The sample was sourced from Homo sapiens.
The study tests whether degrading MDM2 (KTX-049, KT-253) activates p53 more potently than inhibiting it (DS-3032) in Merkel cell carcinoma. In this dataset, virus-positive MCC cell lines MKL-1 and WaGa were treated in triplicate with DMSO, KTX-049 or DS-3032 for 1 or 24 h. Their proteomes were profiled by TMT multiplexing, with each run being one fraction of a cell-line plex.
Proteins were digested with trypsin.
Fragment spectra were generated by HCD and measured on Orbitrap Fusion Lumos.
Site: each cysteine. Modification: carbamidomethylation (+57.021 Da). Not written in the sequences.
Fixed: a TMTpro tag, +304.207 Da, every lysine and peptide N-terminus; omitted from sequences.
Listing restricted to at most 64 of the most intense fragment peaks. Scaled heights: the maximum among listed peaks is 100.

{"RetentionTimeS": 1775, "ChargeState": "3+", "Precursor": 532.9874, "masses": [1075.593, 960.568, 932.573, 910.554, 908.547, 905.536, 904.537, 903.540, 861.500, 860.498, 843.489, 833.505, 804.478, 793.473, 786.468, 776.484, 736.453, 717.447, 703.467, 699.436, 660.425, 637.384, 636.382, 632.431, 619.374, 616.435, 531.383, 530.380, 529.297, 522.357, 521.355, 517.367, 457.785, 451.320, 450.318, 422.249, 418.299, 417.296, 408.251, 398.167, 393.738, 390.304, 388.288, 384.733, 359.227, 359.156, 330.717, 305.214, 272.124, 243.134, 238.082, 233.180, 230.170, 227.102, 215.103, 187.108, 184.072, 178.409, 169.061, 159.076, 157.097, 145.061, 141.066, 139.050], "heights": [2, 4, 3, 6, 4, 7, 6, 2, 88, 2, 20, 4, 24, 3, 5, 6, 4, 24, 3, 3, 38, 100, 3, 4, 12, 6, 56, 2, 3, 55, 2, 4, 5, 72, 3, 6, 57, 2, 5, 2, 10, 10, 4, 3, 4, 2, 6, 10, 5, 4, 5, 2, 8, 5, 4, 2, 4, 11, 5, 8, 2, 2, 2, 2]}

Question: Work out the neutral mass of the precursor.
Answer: The value is 1595.940 Da, the product of (m/z − 1.00728) and 3.

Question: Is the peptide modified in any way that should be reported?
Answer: No, there is none to report.

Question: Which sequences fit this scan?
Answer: ILEGSGVDAK, 0.99

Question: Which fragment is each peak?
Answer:
ion	m/z
y1 +K	451.320
y2 +A	522.357
y3 +D	637.384
y4 +V	736.453
y5 +G	793.473
b1 +I	418.299
b2 +L	531.383
b3 +E	660.425
b4 +G	717.447
b5 +S	804.478
b6 +G	861.500
b7 +V	960.568
b8 +D	1075.593
y3-H2O	619.374
b4-H2O	699.436
b5-H2O	786.468
b6-H2O	843.489
a1	390.304
a3	632.431
a5	776.484
a6	833.505
a7	932.573
int. GS	145.061
int. GV	157.097
int. VD-CO	187.108
int. VD	215.103
int. LE	243.134
int. GVD	272.124
int. SGVD	359.156
whole tag	305.214

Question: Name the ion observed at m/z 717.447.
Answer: The ion observed at m/z 717.447 is b4. It represents the first 4 residues (ILEG), charge 1+.

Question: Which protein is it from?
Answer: TRPM8 channel-associated factor 1 (TCAF1, Q9Y4C2), residues 104 to 113.